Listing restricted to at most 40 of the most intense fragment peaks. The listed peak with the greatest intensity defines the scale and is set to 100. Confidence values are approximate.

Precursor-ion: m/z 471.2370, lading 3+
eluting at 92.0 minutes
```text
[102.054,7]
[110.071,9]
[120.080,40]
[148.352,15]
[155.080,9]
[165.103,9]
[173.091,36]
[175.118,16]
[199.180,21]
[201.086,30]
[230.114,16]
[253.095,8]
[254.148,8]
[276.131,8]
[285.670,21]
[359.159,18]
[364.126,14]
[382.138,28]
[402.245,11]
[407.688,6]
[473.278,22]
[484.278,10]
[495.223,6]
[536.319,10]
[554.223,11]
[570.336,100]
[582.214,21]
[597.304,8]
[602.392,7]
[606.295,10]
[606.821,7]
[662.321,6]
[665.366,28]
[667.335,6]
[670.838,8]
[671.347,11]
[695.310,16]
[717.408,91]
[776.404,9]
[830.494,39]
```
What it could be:
1) AEEDHIFPANLR	high
Elemental formula: C62H94N18O20
Theoretical neutral mass: 1410.6892 Da
Matched intensity: 74%
Cleavages seen: 9 of 11
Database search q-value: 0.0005
Observed mass: 1410.689 Da
Order not fixed by the main ion series: E3-D4, N10-L11
What each peak is: 175.118: y1 +R, 402.245: y3 +NL, 473.278: y4 +A, 570.336: y5 +P, 285.670: y5++, 717.408: y6 +F, 830.494: y7 +I, 484.278: y8++ +H, 670.838: y11++ +EED, 201.086: b2 +AE, 582.214: b5 +EDH, 695.310: b6 +I, 597.304: y10-H2O++, 662.321: y11-NH3++, 173.091: a2, 554.223: a5, 253.095: internal DH, 364.126: internal EDH-H2O, 382.138: internal EDH, 495.223: internal EDHI, 102.054: imm E, 110.071: imm H, 120.080: imm F

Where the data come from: Sample details: organism: Saccharomyces cerevisiae. The digest was prepared with trypsin. The peptide ions were fragmented by HCD.